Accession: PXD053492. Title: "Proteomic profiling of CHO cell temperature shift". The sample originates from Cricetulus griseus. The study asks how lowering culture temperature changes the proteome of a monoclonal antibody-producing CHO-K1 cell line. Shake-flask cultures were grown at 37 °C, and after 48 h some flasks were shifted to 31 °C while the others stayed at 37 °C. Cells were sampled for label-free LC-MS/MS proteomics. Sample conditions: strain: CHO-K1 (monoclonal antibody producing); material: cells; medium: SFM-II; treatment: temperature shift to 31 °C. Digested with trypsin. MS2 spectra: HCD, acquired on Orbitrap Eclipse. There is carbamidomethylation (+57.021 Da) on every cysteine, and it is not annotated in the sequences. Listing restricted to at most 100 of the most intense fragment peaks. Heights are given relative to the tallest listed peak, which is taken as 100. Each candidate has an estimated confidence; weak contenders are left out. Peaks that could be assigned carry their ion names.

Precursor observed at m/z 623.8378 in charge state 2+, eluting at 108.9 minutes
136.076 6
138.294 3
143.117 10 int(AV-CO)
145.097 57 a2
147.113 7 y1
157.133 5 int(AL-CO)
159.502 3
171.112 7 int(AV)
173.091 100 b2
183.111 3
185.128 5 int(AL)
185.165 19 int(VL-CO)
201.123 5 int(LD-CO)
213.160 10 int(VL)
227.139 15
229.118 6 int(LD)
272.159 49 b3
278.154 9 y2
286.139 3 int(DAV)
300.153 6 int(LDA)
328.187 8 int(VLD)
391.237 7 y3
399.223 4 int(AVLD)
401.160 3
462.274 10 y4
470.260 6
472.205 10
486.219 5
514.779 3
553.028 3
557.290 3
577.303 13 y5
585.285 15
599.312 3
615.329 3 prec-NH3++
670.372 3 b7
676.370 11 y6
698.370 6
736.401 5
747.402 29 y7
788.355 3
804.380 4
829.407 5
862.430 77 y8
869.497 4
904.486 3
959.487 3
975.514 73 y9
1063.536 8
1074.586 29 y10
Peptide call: TAVLDAVDALMK
Posterior probability: 99%
Modified residues: none | Formula: C54H95N13O18S | Theoretical neutral mass: 1245.6639 Da | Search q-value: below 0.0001 | Order taken from the database: T1-A2